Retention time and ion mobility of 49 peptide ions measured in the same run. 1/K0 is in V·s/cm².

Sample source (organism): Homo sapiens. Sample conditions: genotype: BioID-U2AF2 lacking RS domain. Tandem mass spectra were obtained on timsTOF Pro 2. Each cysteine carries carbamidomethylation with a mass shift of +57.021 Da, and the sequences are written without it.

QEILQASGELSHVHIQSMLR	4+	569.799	71.9	0.917
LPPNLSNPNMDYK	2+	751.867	56.9	1.033
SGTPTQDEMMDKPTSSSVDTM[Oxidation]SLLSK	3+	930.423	62.4	1.042
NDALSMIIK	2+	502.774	67.8	0.857
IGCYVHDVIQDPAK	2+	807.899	53.1	1.116
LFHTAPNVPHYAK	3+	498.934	40.6	0.867
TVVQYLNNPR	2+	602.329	49.5	0.954
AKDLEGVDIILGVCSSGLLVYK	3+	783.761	94.6	0.952
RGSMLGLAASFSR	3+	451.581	61.9	0.848
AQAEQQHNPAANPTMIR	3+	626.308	35.3	0.888
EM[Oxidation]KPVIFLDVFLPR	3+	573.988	94.5	0.881
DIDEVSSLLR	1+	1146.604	74.7	1.421
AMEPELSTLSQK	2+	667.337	56.0	0.986
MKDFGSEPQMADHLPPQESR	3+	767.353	51.5	0.928
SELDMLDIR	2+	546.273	71.6	0.899
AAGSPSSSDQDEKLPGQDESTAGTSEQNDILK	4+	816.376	54.7	1.065
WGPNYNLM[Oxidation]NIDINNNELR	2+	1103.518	78.5	1.259
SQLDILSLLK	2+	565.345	93.1	0.918
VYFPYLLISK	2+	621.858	89.3	0.956
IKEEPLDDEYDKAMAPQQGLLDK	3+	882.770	63.7	1.036
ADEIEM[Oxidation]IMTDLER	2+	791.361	90.3	1.068
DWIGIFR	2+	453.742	82.5	0.819
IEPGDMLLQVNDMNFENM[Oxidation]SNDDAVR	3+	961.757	89.6	1.021
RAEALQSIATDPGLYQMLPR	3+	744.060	81.1	0.924
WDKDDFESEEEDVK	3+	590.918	52.4	0.875
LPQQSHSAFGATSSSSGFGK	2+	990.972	42.9	1.171
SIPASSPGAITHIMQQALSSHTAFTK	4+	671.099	84.1	0.971
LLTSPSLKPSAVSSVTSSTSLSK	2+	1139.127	64.1	1.306
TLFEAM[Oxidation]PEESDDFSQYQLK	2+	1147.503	77.1	1.244
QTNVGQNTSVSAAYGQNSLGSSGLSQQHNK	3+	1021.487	50.4	1.075
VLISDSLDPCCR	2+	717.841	61.7	1.016
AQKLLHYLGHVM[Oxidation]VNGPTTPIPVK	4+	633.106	62.9	0.957
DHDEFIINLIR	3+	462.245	82.1	0.790
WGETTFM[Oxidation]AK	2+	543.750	47.1	0.885
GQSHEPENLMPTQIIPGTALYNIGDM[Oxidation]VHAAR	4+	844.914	83.7	1.092
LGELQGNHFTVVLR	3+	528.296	64.5	0.871
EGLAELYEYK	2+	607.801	63.9	0.952
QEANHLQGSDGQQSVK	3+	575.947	28.5	0.853
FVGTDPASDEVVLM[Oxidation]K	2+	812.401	61.6	1.073
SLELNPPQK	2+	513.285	58.8	0.851
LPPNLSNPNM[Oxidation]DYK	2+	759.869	48.6	1.037
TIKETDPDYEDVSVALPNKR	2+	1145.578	56.1	1.279
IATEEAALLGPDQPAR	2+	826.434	60.2	1.155
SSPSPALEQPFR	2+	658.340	55.6	0.976
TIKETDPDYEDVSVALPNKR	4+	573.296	56.0	0.888
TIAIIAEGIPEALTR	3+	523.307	87.2	0.889
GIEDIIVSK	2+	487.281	61.6	0.832
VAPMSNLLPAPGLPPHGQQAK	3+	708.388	68.7	0.997
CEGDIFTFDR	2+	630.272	67.3	0.921